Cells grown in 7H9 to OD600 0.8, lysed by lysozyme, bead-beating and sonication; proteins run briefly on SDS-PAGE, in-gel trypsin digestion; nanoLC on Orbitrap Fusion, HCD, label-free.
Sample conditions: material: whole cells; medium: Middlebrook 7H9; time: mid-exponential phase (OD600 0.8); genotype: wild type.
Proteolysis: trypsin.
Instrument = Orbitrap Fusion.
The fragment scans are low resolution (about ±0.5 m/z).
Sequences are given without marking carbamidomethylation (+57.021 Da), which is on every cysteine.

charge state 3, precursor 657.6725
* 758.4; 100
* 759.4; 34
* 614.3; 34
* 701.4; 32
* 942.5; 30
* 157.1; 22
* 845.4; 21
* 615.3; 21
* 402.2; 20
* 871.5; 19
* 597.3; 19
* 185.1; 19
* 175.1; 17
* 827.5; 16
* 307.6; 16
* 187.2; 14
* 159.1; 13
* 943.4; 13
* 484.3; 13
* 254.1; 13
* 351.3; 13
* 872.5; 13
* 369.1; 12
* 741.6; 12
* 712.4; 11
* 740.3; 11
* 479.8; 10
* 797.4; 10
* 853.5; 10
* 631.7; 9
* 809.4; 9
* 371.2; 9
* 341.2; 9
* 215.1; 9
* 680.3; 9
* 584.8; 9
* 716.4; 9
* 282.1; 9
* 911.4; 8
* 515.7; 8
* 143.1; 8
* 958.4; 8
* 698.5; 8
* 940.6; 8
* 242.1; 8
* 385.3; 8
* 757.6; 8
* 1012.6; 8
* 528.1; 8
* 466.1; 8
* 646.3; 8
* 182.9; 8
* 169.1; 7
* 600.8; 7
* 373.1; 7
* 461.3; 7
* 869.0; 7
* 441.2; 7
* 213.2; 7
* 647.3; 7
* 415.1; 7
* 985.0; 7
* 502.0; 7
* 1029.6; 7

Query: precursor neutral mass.
Mass (neutral) 1969.996 Da, computed as (m/z − 1.00728) × 3.

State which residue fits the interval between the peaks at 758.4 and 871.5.
Peak-to-peak difference 113.1; matches leucine or isoleucine (L/I), residue mass 113.1.

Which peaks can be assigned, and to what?
- y1 +R, 175.1
- y3 +QV, 402.2
- y5 +PD, 614.3
- y6 +S, 701.4
- y6++, 351.3
- y7 +G, 758.4
- y8 +L, 871.5
- y9 +A, 942.5
- b2 +EG, 187.2
- b7, 716.4
- b8 +E, 845.4
- b9 +L, 958.4
- b9++, 479.8
- b10 +A, 1029.6
- b10++, 515.7
- y1-H2O, 157.1
- y8-H2O, 853.5
- b2-H2O, 169.1
- b3-H2O, 282.1
- b4-H2O, 369.1
- a2, 159.1
- y5-NH3 or b6-H2O, 597.3
- y7 M+1, 759.4
- y8 M+1, 872.5
- y9 M+1, 943.4

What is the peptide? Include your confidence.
{"EGISDLTELAALGSPDQVR": "99%"}

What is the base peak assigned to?
m/z: 758.4 | Ion: y7 | Description: the last 7 residues (GSPDQVR), charge 1+